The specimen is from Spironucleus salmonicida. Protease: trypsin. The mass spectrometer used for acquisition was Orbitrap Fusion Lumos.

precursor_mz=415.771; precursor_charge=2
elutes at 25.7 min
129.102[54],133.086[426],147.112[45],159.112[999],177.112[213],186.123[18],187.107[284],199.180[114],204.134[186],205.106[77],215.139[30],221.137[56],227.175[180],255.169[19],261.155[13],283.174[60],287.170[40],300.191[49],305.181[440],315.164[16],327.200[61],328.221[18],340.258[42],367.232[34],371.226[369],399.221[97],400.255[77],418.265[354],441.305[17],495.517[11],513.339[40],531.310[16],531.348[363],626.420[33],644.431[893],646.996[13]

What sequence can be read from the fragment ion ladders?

Converting the precursor at m/z 415.771 (2+) to neutral mass gives 829.527 Da.

y series, read from the C-terminus, beginning at water plus a proton (19.018):
y1 147.112: +128.094 = K
y2 204.134: +57.022 = G
y3 305.181: +101.047 = T
y4 418.265: +113.084 = L/I
y5 531.348: +113.083 = L/I
y6 644.431: +113.083 = L/I
Subtract the last y ion from the whole peptide (MH+): 186.10 = possibly S + V

b series, N-terminal residue first, counted from a proton (1.007):
b2 187.107: +186.100 = possibly S + V
b3 300.191: +113.084 = L/I

These steps get as far as [gap 186.100]LLLTGK, leaving the gaps open. Mass does not tell L from I, so L stands for either.

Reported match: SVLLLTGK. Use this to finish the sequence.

SV accounts for the 186.100 gap (calc. 186.100).
Calculated mass 829.527 Da; observed 829.527 Da.

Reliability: high
Peak assignments:
129.10 → y1-18
147.11 → y1
159.11 → a2
186.12 → y2-18
187.11 → b2
199.18 → int(LL-28)
204.13 → y2
215.14 → int(LT)
227.18 → int(LL)
287.17 → y3-18
300.19 → b3
305.18 → y3
328.22 → int(LLT)
340.26 → int(LLL)
400.26 → y4-18
418.27 → y4
441.31 → int(LLLT)
513.34 → y5-18
531.35 → y5
626.42 → y6-18
644.43 → y6